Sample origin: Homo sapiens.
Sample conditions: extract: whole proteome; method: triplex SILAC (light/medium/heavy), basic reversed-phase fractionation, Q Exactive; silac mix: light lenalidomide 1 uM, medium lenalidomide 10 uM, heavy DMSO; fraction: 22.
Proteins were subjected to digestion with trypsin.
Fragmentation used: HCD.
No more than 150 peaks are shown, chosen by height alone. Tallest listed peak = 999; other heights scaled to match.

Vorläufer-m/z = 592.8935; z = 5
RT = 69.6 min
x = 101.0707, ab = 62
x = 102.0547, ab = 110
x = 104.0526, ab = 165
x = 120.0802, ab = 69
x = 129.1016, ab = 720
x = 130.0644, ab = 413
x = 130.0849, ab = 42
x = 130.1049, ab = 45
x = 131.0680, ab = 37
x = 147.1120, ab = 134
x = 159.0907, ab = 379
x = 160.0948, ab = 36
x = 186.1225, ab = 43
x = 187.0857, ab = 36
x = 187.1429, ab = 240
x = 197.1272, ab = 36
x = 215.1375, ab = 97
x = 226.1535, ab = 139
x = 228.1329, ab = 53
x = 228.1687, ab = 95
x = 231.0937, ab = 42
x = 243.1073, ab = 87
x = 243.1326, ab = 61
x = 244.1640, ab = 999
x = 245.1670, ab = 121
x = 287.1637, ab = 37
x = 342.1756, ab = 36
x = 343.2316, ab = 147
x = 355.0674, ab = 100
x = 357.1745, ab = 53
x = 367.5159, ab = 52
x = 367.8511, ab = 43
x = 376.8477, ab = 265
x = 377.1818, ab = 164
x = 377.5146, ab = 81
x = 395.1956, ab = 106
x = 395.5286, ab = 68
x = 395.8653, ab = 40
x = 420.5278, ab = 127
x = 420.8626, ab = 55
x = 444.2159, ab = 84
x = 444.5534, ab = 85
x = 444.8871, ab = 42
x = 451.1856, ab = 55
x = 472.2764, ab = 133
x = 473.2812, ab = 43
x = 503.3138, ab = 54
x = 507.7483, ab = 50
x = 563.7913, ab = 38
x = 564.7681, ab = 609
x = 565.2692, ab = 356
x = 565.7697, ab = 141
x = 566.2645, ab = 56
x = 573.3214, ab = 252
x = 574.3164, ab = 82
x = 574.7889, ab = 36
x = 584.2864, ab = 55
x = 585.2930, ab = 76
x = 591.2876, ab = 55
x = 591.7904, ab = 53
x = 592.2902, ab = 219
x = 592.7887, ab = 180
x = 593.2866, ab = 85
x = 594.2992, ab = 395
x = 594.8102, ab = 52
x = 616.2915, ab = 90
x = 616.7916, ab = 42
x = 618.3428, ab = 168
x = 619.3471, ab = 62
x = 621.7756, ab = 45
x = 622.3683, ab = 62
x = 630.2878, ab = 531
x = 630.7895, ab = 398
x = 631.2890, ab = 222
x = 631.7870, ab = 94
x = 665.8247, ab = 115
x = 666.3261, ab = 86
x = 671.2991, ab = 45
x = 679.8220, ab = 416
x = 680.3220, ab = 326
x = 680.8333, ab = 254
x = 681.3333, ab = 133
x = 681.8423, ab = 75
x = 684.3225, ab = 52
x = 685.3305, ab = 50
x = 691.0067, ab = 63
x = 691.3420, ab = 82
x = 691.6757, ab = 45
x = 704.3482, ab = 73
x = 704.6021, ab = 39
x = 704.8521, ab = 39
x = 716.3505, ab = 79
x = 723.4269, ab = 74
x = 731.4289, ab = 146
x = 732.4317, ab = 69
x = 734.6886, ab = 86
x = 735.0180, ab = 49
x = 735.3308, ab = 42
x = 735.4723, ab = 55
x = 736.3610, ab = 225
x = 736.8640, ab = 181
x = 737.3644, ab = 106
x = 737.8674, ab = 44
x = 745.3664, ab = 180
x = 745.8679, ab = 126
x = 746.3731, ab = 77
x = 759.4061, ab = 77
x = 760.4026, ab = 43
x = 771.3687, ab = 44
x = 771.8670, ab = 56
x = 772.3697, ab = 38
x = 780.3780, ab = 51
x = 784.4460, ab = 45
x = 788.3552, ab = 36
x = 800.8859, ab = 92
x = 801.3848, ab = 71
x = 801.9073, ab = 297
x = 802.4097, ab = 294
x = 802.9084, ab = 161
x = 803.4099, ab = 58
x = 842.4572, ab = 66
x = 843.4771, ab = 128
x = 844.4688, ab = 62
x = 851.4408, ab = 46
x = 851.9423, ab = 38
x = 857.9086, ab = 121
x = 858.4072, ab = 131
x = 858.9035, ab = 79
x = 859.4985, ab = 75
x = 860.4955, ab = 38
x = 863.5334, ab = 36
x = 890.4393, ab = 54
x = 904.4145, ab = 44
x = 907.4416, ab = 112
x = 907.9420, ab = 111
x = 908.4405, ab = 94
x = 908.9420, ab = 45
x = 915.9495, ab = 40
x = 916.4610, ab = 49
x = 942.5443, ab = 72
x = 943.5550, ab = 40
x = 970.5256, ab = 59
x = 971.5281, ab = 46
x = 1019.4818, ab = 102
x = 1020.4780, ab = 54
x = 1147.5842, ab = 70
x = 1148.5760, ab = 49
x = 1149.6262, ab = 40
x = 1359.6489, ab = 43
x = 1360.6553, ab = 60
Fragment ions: 147.1120 -> y1 | 244.1640 -> y2 | 343.2316 -> y3 | 472.2764 -> y4 | 573.3214 -> y5 | 287.1637 -> y5²⁺ | 759.4061 -> y6 | 890.4393 -> y7 | 1019.4818 -> y8 | 1147.5842 -> y9 | 745.3664 -> y12²⁺ | 801.9073 -> y13²⁺ | 851.4408 -> y14²⁺ | 228.1687 -> b2 | 507.7483 -> b8²⁺ | 564.7681 -> b9²⁺ | 376.8477 -> b9³⁺ | 630.2878 -> b10²⁺ | 420.5278 -> b10³⁺ | 679.8220 -> b11²⁺ | 736.3610 -> b12²⁺ | 800.8859 -> b13²⁺ | 857.9086 -> b14²⁺ | 907.4416 -> b15²⁺ | 691.0067 -> b17³⁺ | 734.6886 -> b18³⁺ | 129.1016 -> y1-H2O | 130.0849 -> y1-NH3 | 226.1535 -> y2-H2O | 621.7756 -> b10-NH3²⁺ | 197.1272 -> VP internal | 215.1375 -> LE-CO internal | 231.0937 -> TE internal | 243.1326 -> LE internal | 357.1745 -> LEN internal | 102.0547 -> E immonium | 104.0526 -> M immonium | 120.0802 -> F immonium | 159.0907 -> W immonium | 130.1049 -> y1-H2O isotope | 160.0948 -> W immonium isotope | 245.1670 -> y2 isotope | 377.1818 -> b9³⁺ isotope | 377.5146 -> b9³⁺ 2nd isotope | 420.8626 -> b10³⁺ isotope | 473.2812 -> y4 isotope | 565.2692 -> b9²⁺ isotope | 565.7697 -> b9²⁺ 2nd isotope | 630.7895 -> b10²⁺ isotope | 631.2890 -> b10²⁺ 2nd isotope | 631.7870 -> b10²⁺ 3rd isotope | 680.3220 -> b11²⁺ isotope | 691.3420 -> b17³⁺ isotope | 691.6757 -> b17³⁺ 2nd isotope | 735.0180 -> b18³⁺ isotope | 736.8640 -> b12²⁺ isotope | 737.3644 -> b12²⁺ 2nd isotope | 737.8674 -> b12²⁺ 3rd isotope | 745.8679 -> y12²⁺ isotope | 746.3731 -> y12²⁺ 2nd isotope | 760.4026 -> y6 isotope | 801.3848 -> b13²⁺ isotope | 802.4097 -> y13²⁺ isotope | 802.9084 -> y13²⁺ 2nd isotope | 803.4099 -> y13²⁺ 3rd isotope | 851.9423 -> y14²⁺ isotope | 858.4072 -> b14²⁺ isotope | 858.9035 -> b14²⁺ 2nd isotope | 907.9420 -> b15²⁺ isotope | 908.4405 -> b15²⁺ 2nd isotope | 908.9420 -> b15²⁺ 3rd isotope | 1020.4780 -> y8 isotope
Match: VKAFDRHC[+57.0215]NMVLENVKEMWTEVPK
Conf.: near certain
Mods: carbamidomethylation on C8 | Chemical formula: C130H206N36O37S3 | Mass error: -6.6 ppm | Explained intensity: 65% | Bonds covered: 17 of 23 | Protein match: Small nuclear ribonucleoprotein Sm D2 (SNRPD2, P62316) | Position in protein: 56-79 | Protein's organism: Homo sapiens | Measured neutral mass: 2959.431 Da